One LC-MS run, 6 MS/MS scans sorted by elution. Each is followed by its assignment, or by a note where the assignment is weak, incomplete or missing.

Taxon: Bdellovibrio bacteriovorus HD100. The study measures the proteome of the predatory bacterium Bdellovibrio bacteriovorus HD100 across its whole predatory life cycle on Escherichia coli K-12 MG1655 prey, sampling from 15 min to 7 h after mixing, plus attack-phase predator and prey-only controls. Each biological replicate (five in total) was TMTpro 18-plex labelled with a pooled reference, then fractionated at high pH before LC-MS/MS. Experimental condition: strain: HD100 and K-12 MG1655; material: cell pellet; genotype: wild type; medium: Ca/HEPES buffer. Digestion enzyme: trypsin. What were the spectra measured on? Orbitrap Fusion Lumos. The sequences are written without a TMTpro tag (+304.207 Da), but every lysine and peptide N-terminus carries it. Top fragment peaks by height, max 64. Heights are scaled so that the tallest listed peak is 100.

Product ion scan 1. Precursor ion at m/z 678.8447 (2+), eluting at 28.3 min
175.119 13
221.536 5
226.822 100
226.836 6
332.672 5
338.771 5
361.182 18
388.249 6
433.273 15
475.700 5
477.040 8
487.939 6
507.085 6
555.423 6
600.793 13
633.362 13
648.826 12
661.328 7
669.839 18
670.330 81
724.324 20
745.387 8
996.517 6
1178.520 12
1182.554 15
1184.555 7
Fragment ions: 670.330 [p-NH3(2+)]; 724.324 [y6]; 669.839 [p-H2O(2+)]; 361.182 [y3]; 175.119 [y1]; 633.362 [b3]
Match: RGDSFEGER
Match confidence: 0.90

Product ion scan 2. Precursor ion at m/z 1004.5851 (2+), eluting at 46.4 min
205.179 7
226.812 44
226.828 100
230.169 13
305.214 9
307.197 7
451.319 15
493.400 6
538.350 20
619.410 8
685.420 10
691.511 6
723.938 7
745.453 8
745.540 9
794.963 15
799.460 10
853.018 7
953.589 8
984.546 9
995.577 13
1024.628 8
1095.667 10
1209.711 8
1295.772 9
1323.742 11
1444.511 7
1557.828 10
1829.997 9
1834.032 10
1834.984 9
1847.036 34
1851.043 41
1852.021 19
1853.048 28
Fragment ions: 538.350 [y2]; 794.963 [y9(2+)]; 451.319 [y1]; 995.577 [p-H2O(2+)]; 1323.742 [b7]; 685.420 [y3]; 799.460 [y4]; 1095.667 [b5]; 1557.828 [b9]; 305.214 [cleaved tag]; 984.546 [y6]; 1024.628 [b4]; 953.589 [b3]; 1209.711 [b6]
Match: DKTAANNFSK
Match confidence: 0.99

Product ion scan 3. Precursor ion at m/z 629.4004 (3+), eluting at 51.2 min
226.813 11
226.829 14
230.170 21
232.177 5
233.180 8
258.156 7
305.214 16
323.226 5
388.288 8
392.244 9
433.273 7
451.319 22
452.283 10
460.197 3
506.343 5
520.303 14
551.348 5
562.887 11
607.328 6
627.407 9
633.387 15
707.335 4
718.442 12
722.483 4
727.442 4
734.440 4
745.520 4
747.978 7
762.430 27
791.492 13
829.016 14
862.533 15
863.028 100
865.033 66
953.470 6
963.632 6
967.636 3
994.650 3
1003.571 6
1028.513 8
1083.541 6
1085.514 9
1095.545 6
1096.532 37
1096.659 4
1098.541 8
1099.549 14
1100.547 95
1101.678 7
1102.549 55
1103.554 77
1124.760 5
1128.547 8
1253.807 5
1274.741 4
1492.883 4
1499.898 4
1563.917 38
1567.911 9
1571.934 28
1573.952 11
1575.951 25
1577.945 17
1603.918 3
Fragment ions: 762.430 [b4]; 451.319 [y1]; 305.214 [cleaved tag]; 633.387 [b3]; 520.303 [b2]; 718.442 [b7(2+)]; 562.887 [y4(2+)]; 392.244 [b1]; 627.407 [y5(2+)]; 747.978 [y7(2+)]; 1003.571 [b6]; 1124.760 [y4]; 1253.807 [y5]; 506.343 [y3(2+)]; 734.440 [a4]; 994.650 [y3-NH3]
Match: SQIEIQKK
Match confidence: 0.99

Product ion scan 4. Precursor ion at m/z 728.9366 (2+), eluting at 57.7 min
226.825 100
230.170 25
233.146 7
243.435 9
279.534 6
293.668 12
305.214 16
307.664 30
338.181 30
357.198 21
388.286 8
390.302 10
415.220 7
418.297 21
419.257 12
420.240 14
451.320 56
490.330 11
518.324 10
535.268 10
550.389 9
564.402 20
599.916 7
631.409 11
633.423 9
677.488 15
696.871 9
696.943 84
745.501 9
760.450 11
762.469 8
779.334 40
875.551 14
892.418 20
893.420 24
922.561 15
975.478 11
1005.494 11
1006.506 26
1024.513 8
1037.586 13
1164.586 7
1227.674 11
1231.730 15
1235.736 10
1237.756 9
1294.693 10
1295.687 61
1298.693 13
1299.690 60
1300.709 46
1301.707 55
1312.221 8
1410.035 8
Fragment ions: 696.943 [p-CH4SO(2+)]; 451.320 [y1]; 305.214 [cleaved tag]; 875.551 [y5-CH4SO]; 419.257 [b1]; 631.409 [b3]; 760.450 [b4]; 490.330 [a2]; 518.324 [b2]; 633.423 [y3-CH4SO]; 550.389 [y2]; 762.469 [y4-CH4SO]
Match: NVIEM[+15.9949]VK
Match confidence: 0.45
Also possible: NVLEM[+15.9949]VK (0.45)
I/L variants: identical fragment masses.

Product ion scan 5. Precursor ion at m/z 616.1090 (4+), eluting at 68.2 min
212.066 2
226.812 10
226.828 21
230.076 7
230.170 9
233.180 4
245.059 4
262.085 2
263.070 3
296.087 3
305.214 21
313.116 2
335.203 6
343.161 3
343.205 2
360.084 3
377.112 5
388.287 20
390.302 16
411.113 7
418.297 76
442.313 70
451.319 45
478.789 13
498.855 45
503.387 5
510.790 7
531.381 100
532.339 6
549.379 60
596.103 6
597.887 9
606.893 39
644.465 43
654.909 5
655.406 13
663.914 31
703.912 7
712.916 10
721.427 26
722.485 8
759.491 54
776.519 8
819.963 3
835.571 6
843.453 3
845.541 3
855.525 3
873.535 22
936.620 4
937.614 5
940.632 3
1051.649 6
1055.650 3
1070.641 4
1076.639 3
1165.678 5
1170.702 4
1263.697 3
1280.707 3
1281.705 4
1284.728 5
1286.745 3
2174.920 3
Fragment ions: 531.381 [b2]; 418.297 [b1]; 442.313 [y2(2+)]; 549.379 [y4(2+)]; 759.491 [b4]; 498.855 [y3(2+)]; 451.319 [y1]; 644.465 [b3]; 606.893 [y5(2+)]; 663.914 [y6(2+)]; 721.427 [y7(2+)]; 873.535 [b5]; 305.214 [cleaved tag]; 390.302 [a1]; 655.406 [y6-NH3(2+)]; 712.916 [y7-NH3(2+)]; 597.887 [y5-H2O(2+)]; 230.076 [int(DN)]; 503.387 [a2]; 377.112 [int(DNM[+15.9949])]; 654.909 [y6-H2O(2+)]; 855.525 [b5-H2O]; 263.070 [int(M[+15.9949]D)]; 343.161 [int(LDN)]; 845.541 [a5]; 843.453 [y9-NH3(2+)]; 262.085 [int(NM[+15.9949])]
Match: ILLDNM[+15.9949]DNDTLKK
Match confidence: 0.99

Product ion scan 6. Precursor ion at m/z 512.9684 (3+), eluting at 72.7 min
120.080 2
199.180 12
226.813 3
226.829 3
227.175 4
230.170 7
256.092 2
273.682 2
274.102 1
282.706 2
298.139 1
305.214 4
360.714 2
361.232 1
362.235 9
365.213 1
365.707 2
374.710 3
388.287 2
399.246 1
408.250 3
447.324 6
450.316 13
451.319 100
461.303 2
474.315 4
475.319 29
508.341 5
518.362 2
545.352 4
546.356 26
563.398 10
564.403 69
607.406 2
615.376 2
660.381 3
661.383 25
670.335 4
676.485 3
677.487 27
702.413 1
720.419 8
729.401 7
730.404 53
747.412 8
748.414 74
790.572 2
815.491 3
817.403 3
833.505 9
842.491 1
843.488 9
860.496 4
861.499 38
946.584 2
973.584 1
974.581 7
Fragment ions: 451.319 [y1]; 508.341 [y2]; 305.214 [cleaved tag]; 670.335 [b3]; 817.403 [b4]; 120.080 [imm F]; 607.406 [y3]
Match: DSYFLVGK
Match confidence: 0.95